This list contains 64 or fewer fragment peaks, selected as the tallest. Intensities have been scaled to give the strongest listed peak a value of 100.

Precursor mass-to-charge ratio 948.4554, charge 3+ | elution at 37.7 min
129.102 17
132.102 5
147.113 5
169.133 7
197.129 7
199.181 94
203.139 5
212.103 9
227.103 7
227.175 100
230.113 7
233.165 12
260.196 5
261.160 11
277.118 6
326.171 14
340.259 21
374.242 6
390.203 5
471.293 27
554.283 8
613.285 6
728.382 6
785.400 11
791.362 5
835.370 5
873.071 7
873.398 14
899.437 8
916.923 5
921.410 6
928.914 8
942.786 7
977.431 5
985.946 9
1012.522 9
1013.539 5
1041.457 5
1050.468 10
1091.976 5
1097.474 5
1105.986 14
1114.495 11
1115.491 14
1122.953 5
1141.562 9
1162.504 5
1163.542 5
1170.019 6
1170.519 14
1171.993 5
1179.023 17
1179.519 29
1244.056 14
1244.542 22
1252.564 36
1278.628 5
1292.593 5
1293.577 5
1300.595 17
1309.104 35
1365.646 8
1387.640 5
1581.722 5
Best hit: IIIFEQENFQGHSHELNGPC[Carbamidomethyl]PNLK plus a sodium ion in place of a proton (+21.982 Da), site not determined (prob. 90%)
From protein: Beta-crystallin B2 (CRYBB2, P43320)
Position in protein: 19-42
Neutral mass: 2842.344 Da
Explained peaks:
- y1-H2O, 129.10
- y1, 147.11
- a2, 199.18
- int(PN), 212.10
- b2, 227.18
- int(IF-CO), 233.17
- y2, 260.20
- int(IF), 261.16
- int(FE), 277.12
- b3, 340.26
- y3, 374.24
- int(IFE), 390.20
- y4, 471.29
- y6, 728.38
- y7, 785.40
- y14++, 791.36
- y21+++, 835.37
- y22+++, 873.07
- y22+++ M+1, 873.40
- y8, 899.44
- y16++, 928.91
- p-NH3+++, 942.79
- y17-NH3++, 977.43
- y17++, 985.95
- y9, 1012.52
- y18-H2O++, 1041.46
- y18++, 1050.47
- y19-NH3++, 1105.99
- y19++, 1114.50
- y10, 1163.54
- y20-H2O++, 1170.02
- y20-NH3++, 1170.52
- y20++, 1179.02
- y20++ M+1, 1179.52
- y21-NH3++, 1244.06
- y21++, 1252.56
- b22++, 1292.59
- y11, 1300.60
- y22++, 1309.10
- y23++, 1365.65
- y12, 1387.64
- y14, 1581.72

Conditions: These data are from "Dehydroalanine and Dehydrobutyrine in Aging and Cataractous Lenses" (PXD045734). The specimen is from Homo sapiens. Conditions of this sample: material: lens fiber cells; extract: urea-insoluble fraction. The proteins underwent trypsin digestion. MS instrument: Q Exactive | fragmentation: HCD.